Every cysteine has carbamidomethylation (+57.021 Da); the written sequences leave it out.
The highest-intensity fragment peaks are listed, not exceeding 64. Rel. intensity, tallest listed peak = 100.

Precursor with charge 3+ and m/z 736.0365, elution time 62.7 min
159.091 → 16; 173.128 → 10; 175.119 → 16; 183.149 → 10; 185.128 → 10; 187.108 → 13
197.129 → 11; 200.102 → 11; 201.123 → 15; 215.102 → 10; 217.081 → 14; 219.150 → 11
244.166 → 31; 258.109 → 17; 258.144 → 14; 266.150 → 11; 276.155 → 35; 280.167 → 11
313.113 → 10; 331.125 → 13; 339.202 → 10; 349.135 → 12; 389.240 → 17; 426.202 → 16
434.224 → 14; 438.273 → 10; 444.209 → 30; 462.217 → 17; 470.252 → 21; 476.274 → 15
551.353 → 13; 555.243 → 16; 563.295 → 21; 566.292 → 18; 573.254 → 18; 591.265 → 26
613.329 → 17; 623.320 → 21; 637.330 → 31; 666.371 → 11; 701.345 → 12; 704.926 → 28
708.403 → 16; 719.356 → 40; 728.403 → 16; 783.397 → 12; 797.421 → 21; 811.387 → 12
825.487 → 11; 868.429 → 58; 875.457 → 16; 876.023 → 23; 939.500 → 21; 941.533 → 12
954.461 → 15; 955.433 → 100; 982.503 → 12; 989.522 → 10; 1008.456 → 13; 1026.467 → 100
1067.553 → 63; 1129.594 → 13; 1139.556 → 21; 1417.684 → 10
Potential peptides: no confident match
Observed mass: 2205.088 Da

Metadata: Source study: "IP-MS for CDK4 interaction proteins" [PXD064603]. Derived from Homo sapiens. HEK-293T cells transfected with Flag-CDK4 or Flag empty vector for 48 h, NP-40 lysis, Flag M2-agarose immunoprecipitation, SDS-PAGE, in-gel digestion; Orbitrap Fusion Lumos LC-MS/MS. The protease here was trypsin. Spectra were acquired by HCD fragmentation; the instrument was Orbitrap Fusion Lumos.